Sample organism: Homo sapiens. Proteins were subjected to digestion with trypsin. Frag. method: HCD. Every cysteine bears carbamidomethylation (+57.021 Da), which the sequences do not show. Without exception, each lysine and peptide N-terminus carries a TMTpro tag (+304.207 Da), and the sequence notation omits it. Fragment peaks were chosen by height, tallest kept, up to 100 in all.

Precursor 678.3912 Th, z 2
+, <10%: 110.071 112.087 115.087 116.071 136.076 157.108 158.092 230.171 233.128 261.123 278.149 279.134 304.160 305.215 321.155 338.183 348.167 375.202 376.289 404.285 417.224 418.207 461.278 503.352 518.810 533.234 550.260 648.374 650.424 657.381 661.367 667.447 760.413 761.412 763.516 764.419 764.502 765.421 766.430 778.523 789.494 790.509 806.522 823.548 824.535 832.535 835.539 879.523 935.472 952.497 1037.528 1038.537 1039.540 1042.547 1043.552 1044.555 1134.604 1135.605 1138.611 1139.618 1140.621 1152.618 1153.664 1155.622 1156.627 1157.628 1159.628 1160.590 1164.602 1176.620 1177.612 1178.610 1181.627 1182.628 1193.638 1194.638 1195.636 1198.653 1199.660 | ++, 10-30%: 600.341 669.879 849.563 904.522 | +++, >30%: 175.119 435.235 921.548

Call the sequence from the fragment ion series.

The precursor appears at m/z 678.3912 with charge 2+; its neutral mass is 1354.768 Da.

y ladder, read from the C-terminal end, beginning with water plus a proton (19.018):
y1 175.119: +156.101 = R
y2 338.183: +163.064 = Y
y3 435.235: +97.052 = P
y4 550.260: +115.025 = D
y? 952.497: +402.237 = a gap of unknown composition
What is left from the last y ion to MH+: 403.28 = V with the terminal +304.21

b ladder (N-terminus first), start = proton (1.007):
b1 404.285: +403.278 = V with the terminal +304.21
b2 503.352: +99.067 = V
b3 650.424: +147.072 = F
b4 806.522: +156.098 = R
b5 921.548: +115.026 = D
Subtract the last b ion from the whole peptide (MH+, less water): 416.22 = a gap of unknown composition

Calculated mass 1354.768 Da; matched peptide VVFRDPYR.

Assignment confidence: high
Annotation:
112.087 immonium R-NH3
136.076 immonium Y
157.108 y1-H2O
158.092 y1-NH3
175.119 y1
233.128 PY-CO internal
261.123 PY internal
305.215 intact tag
321.155 y2-NH3
338.183 y2
376.289 a1
404.285 b1
417.224 y3-H2O
418.207 y3-NH3
435.235 y3
461.278 b5(2+)
503.352 b2
533.234 y4-NH3
550.260 y4
650.424 b3
669.879 precursor-NH3(2+)
778.523 a4
789.494 b4-NH3
806.522 b4
904.522 b5-NH3
921.548 b5
935.472 y7-NH3
952.497 y7